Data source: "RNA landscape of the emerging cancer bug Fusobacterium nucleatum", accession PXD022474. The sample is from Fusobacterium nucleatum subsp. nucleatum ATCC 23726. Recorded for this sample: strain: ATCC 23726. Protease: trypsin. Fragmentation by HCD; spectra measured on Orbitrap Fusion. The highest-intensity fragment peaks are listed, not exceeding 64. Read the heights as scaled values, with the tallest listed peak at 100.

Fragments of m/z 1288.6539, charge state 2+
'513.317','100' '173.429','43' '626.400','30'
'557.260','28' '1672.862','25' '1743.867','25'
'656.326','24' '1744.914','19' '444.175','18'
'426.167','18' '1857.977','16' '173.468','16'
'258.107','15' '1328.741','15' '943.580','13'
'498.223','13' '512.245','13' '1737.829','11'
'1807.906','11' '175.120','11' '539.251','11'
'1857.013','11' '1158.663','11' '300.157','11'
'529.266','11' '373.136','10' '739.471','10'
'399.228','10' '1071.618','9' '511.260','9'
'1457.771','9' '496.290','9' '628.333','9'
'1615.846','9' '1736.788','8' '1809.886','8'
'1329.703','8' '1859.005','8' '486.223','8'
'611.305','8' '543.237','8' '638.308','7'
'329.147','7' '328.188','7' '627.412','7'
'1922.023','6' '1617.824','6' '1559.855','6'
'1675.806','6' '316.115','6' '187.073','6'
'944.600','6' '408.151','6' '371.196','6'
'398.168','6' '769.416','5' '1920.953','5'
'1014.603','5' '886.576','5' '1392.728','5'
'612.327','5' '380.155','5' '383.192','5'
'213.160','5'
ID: AGEADLVIAGGTESM[+15.9949]SGAGFILPGAIR
Certainty: 99%
PTMs: oxidation on M15
Calculated mass: 2575.2952 Da
Bonds covered: 15 of 26
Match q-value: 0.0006
Protein: Acetyl-CoA C-acetyltransferase (atoB, D5RE94)
Protein positions: 104-130
Measured neutral mass: 2575.293 Da
Peak identities: y1 175.12; int(GE) 187.07; int(LV) 213.16; b3 258.11; int(ADL) 300.16; int(EAD) 316.12; int(DLV) 328.19; b4 329.15; int(GEAD) 373.14; y4-NH3 399.23; b5-H2O 426.17; b5 444.18; y5-NH3 496.29; y5 513.32; a6 529.27; b6-H2O 539.25; b6 557.26; y6 626.40; a7 628.33; b7-H2O 638.31; b7 656.33; y7 739.47; b8 769.42; y9 943.58; y10 1014.60; y11 1071.62; y12 1158.66; y14-CH4SO 1328.74; y14 1392.73; y15-CH4SO 1457.77; y17-CH4SO 1615.85; y18-CH4SO 1672.86; y19 1807.91; y20 1920.95